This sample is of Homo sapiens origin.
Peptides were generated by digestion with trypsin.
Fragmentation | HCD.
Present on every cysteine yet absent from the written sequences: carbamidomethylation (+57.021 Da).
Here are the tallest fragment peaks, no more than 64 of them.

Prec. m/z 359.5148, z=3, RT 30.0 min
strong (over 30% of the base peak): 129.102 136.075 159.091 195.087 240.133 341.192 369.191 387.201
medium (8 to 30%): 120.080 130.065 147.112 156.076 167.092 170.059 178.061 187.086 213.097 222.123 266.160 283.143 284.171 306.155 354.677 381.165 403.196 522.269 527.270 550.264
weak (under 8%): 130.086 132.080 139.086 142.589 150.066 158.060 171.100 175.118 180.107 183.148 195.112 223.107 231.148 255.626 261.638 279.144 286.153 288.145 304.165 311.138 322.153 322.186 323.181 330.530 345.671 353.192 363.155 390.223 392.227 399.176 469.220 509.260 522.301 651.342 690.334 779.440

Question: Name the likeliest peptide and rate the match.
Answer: [-17.0265]-QKFYWGHK
Confidence in the match: 99%

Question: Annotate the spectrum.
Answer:
* 147.112 = y1
* 284.171 = y2
* 142.589 = y2^2+
* 341.192 = y3
* 171.100 = y3^2+
* 527.270 = y4
* 690.334 = y5
* 345.671 = y5^2+
* 240.133 = b2
* 387.201 = b3
* 550.264 = b4
* 129.102 = y1-H2O
* 130.086 = y1-NH3
* 266.160 = y2-H2O
* 323.181 = y3-H2O
* 509.260 = y4-H2O
* 255.626 = y4-NH3^2+
* 222.123 = b2-H2O
* 223.107 = b2-NH3
* 369.191 = b3-H2O
* 522.269 = a4
* 167.092 = int(GH-CO)
* 195.087 = int(GH)
* 283.143 = int(FY-CO)
* 311.138 = int(FY)
* 381.165 = int(WGH)
* 120.080 = immonium F
* 136.075 = immonium Y
* 159.091 = immonium W

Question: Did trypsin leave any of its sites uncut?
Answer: 1 in total, after K2.

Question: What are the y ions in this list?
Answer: y1, y2, y3, y4 and y5.